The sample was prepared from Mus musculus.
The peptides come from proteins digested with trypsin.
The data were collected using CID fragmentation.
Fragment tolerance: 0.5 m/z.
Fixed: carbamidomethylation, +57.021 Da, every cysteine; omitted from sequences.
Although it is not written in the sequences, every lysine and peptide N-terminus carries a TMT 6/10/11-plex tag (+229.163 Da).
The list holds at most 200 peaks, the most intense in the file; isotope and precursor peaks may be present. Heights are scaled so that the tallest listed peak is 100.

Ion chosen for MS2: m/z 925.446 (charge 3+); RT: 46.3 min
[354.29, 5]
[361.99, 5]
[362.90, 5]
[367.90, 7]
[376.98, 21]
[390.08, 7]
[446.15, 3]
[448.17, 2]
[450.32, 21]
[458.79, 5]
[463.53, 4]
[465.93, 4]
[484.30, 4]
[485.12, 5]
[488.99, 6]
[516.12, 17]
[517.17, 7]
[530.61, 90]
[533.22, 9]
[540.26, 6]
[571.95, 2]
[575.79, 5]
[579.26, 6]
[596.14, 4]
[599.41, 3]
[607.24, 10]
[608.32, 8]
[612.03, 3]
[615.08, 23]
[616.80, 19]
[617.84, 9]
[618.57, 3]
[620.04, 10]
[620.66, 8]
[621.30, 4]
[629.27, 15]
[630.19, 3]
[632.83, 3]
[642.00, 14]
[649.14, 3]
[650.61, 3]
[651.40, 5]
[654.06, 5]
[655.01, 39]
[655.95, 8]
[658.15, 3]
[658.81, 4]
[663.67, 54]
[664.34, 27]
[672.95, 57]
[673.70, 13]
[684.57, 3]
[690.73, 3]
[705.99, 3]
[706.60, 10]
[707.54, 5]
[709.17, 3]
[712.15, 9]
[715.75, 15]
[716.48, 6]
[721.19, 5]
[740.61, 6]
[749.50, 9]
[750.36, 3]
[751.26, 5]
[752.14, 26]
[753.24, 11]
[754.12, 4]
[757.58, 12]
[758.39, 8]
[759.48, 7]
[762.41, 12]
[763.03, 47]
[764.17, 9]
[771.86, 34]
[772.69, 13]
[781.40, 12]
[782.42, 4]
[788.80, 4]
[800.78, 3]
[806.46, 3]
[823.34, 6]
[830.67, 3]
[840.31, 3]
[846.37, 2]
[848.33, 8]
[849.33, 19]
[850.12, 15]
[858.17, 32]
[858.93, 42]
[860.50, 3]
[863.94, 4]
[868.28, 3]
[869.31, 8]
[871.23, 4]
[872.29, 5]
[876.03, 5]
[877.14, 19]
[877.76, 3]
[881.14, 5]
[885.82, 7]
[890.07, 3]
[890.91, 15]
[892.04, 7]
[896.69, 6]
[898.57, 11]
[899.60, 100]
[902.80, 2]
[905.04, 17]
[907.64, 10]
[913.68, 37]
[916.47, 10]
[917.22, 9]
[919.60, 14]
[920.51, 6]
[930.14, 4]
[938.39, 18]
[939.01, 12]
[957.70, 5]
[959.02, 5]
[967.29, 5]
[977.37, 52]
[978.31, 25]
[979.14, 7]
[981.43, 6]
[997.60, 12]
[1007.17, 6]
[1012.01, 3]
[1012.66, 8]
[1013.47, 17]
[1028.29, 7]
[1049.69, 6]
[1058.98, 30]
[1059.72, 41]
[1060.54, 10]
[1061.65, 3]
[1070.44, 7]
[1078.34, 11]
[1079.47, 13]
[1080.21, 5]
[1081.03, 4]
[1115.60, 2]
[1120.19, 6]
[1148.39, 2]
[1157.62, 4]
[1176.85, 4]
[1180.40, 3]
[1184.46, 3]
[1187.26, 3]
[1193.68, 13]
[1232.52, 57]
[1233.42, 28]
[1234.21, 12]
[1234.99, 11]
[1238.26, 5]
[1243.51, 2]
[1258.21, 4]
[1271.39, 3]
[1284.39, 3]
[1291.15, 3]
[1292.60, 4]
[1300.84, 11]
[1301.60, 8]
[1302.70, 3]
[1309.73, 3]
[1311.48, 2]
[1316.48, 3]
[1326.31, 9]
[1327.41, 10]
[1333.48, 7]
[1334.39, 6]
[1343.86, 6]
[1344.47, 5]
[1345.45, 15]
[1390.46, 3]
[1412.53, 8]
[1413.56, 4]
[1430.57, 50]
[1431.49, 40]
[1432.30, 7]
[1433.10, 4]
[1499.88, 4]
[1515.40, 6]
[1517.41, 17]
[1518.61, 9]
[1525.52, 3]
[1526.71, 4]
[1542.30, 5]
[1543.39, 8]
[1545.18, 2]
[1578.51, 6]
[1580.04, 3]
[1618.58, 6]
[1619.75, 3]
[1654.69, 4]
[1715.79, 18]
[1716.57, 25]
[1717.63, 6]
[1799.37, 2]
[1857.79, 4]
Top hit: CPQHFCPTSPTPGTPVYTQVDR - 99%
Modified residues: only the fixed ones
Calculated mass: 2773.3155 Da
Intensity explained: 41%
Cleavages seen: 16 of 21
Source protein: Kinase suppressor of Ras 2 (Ksr2, Q3UVC0)
Position in protein: 205-226
Neutral mass: 2773.316 Da
Marked peaks:
781.40 y6
977.37 y8
1078.34 y9
1232.52 y11
616.80 y11(2+)
1333.48 y12
1430.57 y13
715.75 y13(2+)
1618.58 y15
1715.79 y16
858.93 y16(2+)
938.39 y17(2+)
390.08 b1
615.08 b3
752.14 b4
450.32 b5(2+)
530.61 b6(2+)
629.27 b8(2+)
1344.47 b9
672.95 b9(2+)
771.86 b11(2+)
899.60 b14(2+)
997.60 b16(2+)
1079.47 b17(2+)
1193.68 b19(2+)
1300.84 b21(2+)
1327.41 b9-17
849.33 b13(2+) or y16-18(2+)
919.60 precursor-18(3+)
753.24 b4 M+1
782.42 y6 M+1
978.31 y8 M+1
1233.42 y11 M+1
1334.39 y12 M+1
1431.49 y13 M+1
1619.75 y15 M+1